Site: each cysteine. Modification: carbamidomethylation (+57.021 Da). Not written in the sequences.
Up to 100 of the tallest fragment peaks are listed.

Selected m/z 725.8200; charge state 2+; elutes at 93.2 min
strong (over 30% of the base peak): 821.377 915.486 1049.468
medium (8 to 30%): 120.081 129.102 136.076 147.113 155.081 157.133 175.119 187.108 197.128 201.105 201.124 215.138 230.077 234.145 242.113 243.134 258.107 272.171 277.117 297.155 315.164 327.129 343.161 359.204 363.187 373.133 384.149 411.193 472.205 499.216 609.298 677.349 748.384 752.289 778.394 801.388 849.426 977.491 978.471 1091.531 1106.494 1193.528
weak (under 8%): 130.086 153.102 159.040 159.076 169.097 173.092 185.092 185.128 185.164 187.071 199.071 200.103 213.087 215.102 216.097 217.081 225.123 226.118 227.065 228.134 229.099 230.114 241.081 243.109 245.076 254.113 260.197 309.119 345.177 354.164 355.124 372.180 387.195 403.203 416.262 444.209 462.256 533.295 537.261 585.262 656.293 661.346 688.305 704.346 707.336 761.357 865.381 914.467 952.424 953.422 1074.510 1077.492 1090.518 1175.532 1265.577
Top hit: (+43.01)-DVSGPMPDSYSPR (0.90)
Mods: carbamylation on the N-terminus
Calculated mass: 1449.6194 Da
From protein: Valine--tRNA ligase (VARS1, P26640)
Protein positions: 291-303
Organism: Homo sapiens
Order taken from the database: P7-D8, S9-Y10
Explained peaks: 136.08: Y immonium, 159.04: b1, 175.12: y1, 230.11: a2, 242.11: internal-SGP, 258.11: b2, 272.17: y2, 327.13: b3-H2O, 359.20: y3, 384.15: b4-H2O, 411.19: y7^2+, 499.22: b5, 609.30: y5, 821.38: y7, 952.42: y8, 1049.47: y9, 1106.49: y10, 1193.53: y11

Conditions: Source organism: Homo sapiens. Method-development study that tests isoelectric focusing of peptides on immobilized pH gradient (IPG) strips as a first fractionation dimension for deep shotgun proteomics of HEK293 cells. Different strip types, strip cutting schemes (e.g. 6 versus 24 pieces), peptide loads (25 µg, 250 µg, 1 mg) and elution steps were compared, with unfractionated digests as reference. The protease used was trypsin. MS/MS fragmentation: HCD.